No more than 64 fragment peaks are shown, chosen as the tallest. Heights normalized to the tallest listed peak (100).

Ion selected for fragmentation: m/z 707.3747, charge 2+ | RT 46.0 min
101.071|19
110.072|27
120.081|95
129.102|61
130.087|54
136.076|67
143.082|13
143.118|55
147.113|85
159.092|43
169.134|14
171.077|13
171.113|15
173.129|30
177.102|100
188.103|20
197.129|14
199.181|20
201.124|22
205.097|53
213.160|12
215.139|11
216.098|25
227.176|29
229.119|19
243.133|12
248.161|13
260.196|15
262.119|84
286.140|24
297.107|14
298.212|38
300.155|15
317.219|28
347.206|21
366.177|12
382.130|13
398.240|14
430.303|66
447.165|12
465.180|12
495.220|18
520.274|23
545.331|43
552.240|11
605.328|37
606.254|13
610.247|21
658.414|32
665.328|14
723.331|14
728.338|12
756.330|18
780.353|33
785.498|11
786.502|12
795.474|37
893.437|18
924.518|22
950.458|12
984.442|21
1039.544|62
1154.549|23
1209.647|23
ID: GFGIDEHIDLGIK (0.99)
Modifications: none
Elemental formula: C64H100N16O20
Mass error: +3.4 ppm
Backbone bonds with an ion: 11 of 12
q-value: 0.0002
Observed mass: 1412.735 Da
Termini: one end was not made by the enzyme
Peak labels: 177.102 = a2, 120.081 = imm. F, 147.113 = y1, 262.119 = b3, 430.303 = y4, 1039.544 = y9, 129.102 = y1-H2O, 143.118 = GI-CO internal, 130.087 = y1-NH3, 205.097 = b2, 545.331 = y5, 795.474 = y7, 605.328 = y11++, 658.414 = y6, 317.219 = y3, 110.072 = imm. H, 286.140 = GID internal, 520.274 = y9++, 1154.549 = b11, 1209.647 = y11, 201.124 = ID-CO internal, 924.518 = y8, 984.442 = b9, 229.119 = ID internal, 495.220 = IDEH internal, 756.330 = b7, 171.113 = GI internal, 260.196 = y2, 398.240 = y7++, 366.177 = HID internal, 728.338 = a7

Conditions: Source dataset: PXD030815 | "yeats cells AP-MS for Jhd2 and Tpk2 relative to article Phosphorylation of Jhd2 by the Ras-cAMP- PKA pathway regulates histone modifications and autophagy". The sample originates from Saccharomyces cerevisiae. Sample conditions: material: affinity-purified protein complexes from cell lysate; medium: YPD rich medium; time: grown to OD600 1.0; extract: anti-FLAG or IgG bead affinity purification, on-bead trypsin digest. The protease here was trypsin. Run on Q Exactive HF, fragmented with HCD.